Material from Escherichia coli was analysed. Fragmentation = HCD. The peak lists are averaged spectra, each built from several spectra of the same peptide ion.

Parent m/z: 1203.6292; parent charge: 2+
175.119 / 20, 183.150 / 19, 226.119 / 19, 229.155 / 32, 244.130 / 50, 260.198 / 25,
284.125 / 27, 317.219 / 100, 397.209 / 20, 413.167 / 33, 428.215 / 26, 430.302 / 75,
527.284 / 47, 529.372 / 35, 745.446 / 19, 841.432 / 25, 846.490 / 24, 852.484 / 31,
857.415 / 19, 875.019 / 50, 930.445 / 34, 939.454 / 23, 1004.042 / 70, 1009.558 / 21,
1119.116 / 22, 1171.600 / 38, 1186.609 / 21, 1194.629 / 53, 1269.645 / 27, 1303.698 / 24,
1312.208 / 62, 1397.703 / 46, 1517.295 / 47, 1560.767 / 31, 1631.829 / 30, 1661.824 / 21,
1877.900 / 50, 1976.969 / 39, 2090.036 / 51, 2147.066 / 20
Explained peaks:
ion	m/z
int AAT-H2O	226.119
int AAT	244.130
y2	260.198
y3	317.219
y4	430.302
y5	529.372
y7	745.446
y8	846.490
b17-H2O++	930.445
b17++	939.454
y18++	1004.042
y9	1009.558
precursor-H2O++	1194.629
b12	1269.645
b13	1397.703
b14	1560.767
b15	1661.824
b17	1877.900
b18	1976.969
b19	2090.036
b20	2147.066
Peptide call: LNGDVAATERELQYTSEVLGLK (0.90)
Modifications: none; Intensity explained: 58%; Order taken from the database: L1-D4, V5-L12, S16-E17, L21-K22